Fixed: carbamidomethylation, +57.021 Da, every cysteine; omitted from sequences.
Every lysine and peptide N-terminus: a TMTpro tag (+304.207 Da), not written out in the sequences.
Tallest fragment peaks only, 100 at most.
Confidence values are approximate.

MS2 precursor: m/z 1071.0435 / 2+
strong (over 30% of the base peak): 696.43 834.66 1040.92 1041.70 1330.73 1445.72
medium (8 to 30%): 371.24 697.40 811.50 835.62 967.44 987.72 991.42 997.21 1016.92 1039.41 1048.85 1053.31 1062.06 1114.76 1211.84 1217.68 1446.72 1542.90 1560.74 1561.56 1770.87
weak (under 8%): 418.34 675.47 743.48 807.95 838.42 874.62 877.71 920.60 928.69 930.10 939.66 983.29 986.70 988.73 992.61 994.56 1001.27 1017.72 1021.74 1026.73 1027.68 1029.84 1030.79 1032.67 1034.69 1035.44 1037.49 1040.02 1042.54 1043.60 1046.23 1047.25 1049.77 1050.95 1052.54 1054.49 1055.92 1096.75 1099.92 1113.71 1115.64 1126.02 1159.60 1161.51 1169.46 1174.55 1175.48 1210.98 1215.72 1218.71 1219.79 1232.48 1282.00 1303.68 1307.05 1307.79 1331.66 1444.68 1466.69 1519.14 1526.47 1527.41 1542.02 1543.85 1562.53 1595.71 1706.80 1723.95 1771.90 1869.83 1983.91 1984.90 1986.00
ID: IQEYEFTDDPIDVPR
Match probability: 0.99
Alternatives: none close
PTMs: only the fixed ones; Calculated monoisotopic mass: 2140.0649 Da; Explained intensity: 38%; Precursor neutral mass: 2140.072 Da; Order not fixed by the main ion series: I11-D12, P14-R15
Identified fragments:
696.43: y6
1445.72: b9
1330.73: b8
1446.72: b9 isotope
1770.87: b12
811.50: y7
697.40: y6 isotope
371.24: y3
1062.06: parent-H2O++
967.44: b5
1542.90: b10
1114.76: b6
1543.85: b10 isotope
1331.66: b8 isotope
1174.55: y10
675.47: b3
1466.69: y12
1771.90: b12 isotope
1723.95: y14
418.34: b1
1215.72: b7
1595.71: y13
1096.75: b6-H2O
1303.68: y11
1869.83: b13
1706.80: y14-NH3
838.42: b4
1175.48: y10 isotope
1115.64: b6 isotope

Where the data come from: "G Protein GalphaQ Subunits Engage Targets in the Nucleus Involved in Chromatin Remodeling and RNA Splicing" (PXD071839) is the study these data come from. Sample species: Homo sapiens. The sample: strain: HEK293A; material: cells; extract: streptavidin pulldown of biotinylated proteins; multiplexed conditions: Galphaq(Q209L)-TurboID, Galphaq(wild type)-TurboID, TurboID-CaaX control. Enzyme: trypsin. Run on Orbitrap Fusion, fragmented with CID. Fragments were measured at unit resolution, so match them within 0.5 m/z.